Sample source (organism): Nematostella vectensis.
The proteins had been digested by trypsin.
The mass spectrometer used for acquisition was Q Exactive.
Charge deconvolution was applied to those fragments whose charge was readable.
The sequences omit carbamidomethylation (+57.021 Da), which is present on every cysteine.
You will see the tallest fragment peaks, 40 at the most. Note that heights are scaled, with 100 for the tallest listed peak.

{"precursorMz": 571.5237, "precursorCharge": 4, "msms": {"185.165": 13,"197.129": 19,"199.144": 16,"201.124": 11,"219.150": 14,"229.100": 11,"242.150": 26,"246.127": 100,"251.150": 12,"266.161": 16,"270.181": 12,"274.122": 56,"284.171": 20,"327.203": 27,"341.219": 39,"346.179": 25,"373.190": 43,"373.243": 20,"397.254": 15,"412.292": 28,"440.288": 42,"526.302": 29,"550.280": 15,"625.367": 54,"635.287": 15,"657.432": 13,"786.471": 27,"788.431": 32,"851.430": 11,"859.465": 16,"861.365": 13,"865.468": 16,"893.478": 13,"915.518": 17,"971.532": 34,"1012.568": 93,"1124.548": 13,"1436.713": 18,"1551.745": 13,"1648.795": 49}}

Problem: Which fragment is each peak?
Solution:
284.171: y2 +HK
397.254: y3 +L
526.302: y4 +E
625.367: y5 +V
788.431: y6 +Y
859.465: y7 +A
1436.713: y12
1551.745: y13 +D
1648.795: y14 +P
274.122: b2 +CL
373.190: b3 +V
635.287: b5 +FD
266.161: y2-H2O
246.127: a2
251.150: int(LH)

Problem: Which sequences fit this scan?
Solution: CLVFDPDGKNYDAYVELHK 0.99